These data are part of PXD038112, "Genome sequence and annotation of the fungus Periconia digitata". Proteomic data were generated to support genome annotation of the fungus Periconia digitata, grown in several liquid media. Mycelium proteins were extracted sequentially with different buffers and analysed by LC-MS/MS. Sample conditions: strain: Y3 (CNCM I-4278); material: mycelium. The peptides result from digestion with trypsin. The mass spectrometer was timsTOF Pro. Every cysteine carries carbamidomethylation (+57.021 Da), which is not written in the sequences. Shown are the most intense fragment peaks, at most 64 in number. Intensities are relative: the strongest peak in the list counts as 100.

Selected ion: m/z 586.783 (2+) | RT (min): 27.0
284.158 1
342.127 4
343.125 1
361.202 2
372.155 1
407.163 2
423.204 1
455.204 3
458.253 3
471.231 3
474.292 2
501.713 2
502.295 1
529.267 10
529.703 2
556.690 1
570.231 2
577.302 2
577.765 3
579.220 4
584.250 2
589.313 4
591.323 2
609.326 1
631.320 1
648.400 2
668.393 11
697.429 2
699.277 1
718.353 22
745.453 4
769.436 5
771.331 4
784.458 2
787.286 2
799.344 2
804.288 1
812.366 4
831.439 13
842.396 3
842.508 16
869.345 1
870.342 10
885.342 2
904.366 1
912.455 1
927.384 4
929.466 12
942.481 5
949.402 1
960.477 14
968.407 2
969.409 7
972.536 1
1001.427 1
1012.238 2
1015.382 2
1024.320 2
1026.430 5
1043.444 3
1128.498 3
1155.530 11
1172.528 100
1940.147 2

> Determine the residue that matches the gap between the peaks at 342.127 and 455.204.
For a gap of 113.077, the match is leucine or isoleucine (L/I), with residue mass 113.084.

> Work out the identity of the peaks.
y3 361.202, y4 474.292, y5 589.313, y6 718.353, y7 831.439, y8 960.477, y9(2+) 529.267, b3 342.127, b4 455.204, b5 584.250, b6 699.277, b7 812.366, b8 927.384

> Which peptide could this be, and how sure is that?
DPEIEDLDVK
Assignment confidence: 0.99

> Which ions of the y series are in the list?
y3, y4, y5, y6, y7, y8 and y9.

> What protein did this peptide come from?
Glutathione reductase (PDIGIT_LOCUS11830, A0A9W4UPE5), residues 340 to 349.